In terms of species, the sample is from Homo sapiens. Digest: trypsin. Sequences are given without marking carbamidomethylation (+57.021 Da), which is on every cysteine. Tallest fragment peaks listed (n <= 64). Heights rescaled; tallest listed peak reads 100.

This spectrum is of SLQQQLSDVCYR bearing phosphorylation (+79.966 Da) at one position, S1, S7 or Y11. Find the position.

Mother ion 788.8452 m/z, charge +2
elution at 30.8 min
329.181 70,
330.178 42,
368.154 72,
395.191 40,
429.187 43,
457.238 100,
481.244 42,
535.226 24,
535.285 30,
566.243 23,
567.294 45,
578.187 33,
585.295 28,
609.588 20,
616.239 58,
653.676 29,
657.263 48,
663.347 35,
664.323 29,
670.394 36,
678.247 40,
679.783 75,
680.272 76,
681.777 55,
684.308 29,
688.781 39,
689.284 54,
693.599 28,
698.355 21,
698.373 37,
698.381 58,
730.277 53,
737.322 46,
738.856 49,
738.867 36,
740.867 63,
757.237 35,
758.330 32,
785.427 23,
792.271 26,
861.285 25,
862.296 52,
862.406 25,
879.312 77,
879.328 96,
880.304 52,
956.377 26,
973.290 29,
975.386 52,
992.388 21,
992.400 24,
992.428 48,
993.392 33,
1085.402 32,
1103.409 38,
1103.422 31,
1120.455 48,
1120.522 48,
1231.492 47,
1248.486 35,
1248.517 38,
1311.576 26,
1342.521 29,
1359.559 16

Y11 fits y3 at 578.187, b7 at 785.427 and y5 at 792.271; the alternative, S7, fails to. Y11 fits b3 at 329.181, b4 at 457.238 and y6 at 879.312; the alternative, S1, fails to. The site is Y11, that is, SLQQQLSDVCY[Phospho]R.

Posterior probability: 99%
Identified fragments: b4 (457.238), y6 (879.312), y10-NH3^2 (680.272), y10-H2O^2 (679.783), b3 (329.181), b6 (698.381), y9-NH3^2 (616.239), y10^2+i (689.284), y6-NH3 (862.296), y8 (1120.455), y9-NH3 (1231.492), b5-H2O (567.294), y10^2 (688.781), y9 (1248.517), y3 (578.187), y8-NH3 (1103.422), b5 (585.295), y5 (792.271), y6-H2O (861.285), b7 (785.427), y7 (992.388), y10-NH3 (1359.559)